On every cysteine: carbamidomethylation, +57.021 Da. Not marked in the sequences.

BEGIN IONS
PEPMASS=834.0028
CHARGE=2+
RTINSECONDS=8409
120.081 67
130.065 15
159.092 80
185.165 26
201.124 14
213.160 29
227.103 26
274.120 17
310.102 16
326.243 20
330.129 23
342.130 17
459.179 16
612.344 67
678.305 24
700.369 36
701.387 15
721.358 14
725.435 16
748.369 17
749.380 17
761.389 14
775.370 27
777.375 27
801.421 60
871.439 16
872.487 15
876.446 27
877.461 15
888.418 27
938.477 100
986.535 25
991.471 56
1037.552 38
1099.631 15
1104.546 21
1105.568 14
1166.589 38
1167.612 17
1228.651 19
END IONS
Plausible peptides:
#1 LVLLELNFLPTTGTK(+8) (confidence 0.90)
Modifications: a heavy SILAC label on K15 | Calculated mass: 1665.9797 Da | Cleavages seen: 8 of 14 | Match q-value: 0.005 | Protein: 26S proteasome non-ATPase regulatory subunit 8 (PSMD8, P48556) | Stretches of unproven order: L1-V2, P10-K15
Matched peaks: y6 612.344, y7 725.435, y8 872.487, y9 986.535, y10 1099.631, y11 1228.651, b2 213.160, b3 326.243, a2 185.165, immonium F 120.081

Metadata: The sample was sourced from Homo sapiens. The sample: strain: HEK293T; material: cells; extract: FLAG pull-down of PP7-tagged RNA. Peptides were produced with trypsin as the protease. Instrument used: Orbitrap Fusion. Fragmentation used: HCD.